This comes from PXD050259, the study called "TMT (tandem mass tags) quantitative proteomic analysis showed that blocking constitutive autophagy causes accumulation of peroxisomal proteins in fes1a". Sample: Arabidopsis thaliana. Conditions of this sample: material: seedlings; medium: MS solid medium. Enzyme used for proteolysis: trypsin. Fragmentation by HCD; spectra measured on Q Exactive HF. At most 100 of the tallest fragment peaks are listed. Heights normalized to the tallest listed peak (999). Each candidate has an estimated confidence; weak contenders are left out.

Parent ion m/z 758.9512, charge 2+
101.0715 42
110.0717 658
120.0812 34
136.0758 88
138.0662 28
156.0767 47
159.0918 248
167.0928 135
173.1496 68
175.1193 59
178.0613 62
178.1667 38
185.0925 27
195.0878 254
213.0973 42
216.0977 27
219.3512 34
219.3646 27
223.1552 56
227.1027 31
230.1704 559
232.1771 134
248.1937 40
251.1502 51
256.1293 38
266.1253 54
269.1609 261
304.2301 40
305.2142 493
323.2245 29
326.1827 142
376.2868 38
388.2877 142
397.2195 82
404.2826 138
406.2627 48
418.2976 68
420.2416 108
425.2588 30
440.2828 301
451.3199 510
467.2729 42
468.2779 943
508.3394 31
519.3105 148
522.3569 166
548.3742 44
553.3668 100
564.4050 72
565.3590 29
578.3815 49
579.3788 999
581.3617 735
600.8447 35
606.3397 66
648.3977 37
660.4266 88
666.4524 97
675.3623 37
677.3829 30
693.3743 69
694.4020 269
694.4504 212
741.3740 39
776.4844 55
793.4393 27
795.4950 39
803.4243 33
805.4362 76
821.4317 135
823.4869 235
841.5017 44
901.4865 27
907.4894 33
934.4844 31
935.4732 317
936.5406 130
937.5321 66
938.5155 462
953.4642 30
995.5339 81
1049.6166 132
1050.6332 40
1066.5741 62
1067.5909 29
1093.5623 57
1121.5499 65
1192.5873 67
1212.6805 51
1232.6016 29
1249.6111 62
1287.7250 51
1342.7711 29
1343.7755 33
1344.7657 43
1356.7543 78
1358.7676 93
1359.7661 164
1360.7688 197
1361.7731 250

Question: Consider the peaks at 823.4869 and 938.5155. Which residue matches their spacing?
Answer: It works out to 115.0286, which fits asparagine (N) with deamidation (residue mass 115.0269).

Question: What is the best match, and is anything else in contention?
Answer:
1. [TMTpro]-YLIEN[Deamidated]GAK[TMTpro] (almost certain)

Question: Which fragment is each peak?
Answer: imm. Y at 136.0758, cleaved tag at 305.2142, a1 at 440.2828, y1 at 451.3199, b1 at 468.2779, y2 at 522.3569, a2 at 553.3668, y3 at 579.3788, b2 at 581.3617, a3 at 666.4524, y4-NH3 at 677.3829, y4 at 694.4020, b3 at 694.4504, a4 at 795.4950, y5-H2O at 805.4362, b4 at 823.4869, y6 at 936.5406, b5 at 938.5155, b6 at 995.5339, y7 at 1049.6166, b7 at 1066.5741